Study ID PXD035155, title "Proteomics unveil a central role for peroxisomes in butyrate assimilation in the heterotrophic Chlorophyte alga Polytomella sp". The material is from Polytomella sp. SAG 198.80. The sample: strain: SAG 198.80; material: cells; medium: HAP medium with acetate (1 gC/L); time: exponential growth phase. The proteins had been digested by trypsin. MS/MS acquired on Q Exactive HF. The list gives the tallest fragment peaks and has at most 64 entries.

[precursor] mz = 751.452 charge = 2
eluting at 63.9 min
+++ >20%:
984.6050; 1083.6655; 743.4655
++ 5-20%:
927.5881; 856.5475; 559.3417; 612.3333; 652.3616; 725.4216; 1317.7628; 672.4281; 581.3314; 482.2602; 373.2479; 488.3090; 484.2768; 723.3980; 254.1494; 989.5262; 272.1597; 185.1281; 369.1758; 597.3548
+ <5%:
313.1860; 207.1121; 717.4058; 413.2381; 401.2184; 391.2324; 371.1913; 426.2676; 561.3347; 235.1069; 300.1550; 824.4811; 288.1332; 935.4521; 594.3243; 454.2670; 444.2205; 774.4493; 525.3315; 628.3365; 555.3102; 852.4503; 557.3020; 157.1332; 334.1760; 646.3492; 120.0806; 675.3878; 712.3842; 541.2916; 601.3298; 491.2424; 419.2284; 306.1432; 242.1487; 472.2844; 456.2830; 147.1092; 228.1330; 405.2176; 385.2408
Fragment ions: 488.3090 = y4, 559.3417 = y5 +A, 672.4281 = y6 +I, 743.4655 = y7 +A, 856.5475 = y8 +L, 927.5881 = y9 +A, 984.6050 = y10 +G, 1083.6655 = y11 +V, 1317.7628 = y13 +SF, 185.1281 = b2 +LA, 272.1597 = b3 +S, 419.2284 = b4 +F, 646.3492 = b7 +VGA, 254.1494 = b3-H2O, 401.2184 = b4-H2O, 557.3020 = b6-H2O, 628.3365 = b7-H2O, 157.1332 = a2, 391.2324 = a4, 207.1121 = SF-CO internal, 228.1330 = VGA internal, 235.1069 = SF internal, 242.1487 = GAL internal, 288.1332 = ASF-H2O internal, 300.1550 = IAD internal, 306.1432 = ASF internal, 313.1860 = GALA internal, 334.1760 = SFV internal, 371.1913 = AIAD internal, 413.2381 = IADL internal, 120.0806 = Imm-F
Best hit: LASFVGALAIADLIK, 99%
Formula: C71H120N16O19; Calculated monoisotopic mass: 1500.8916 Da; Bond coverage: 10 of 14; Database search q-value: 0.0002; Precursor neutral mass: 1500.889 Da; Order taken from the database: L1-A2, D12-K15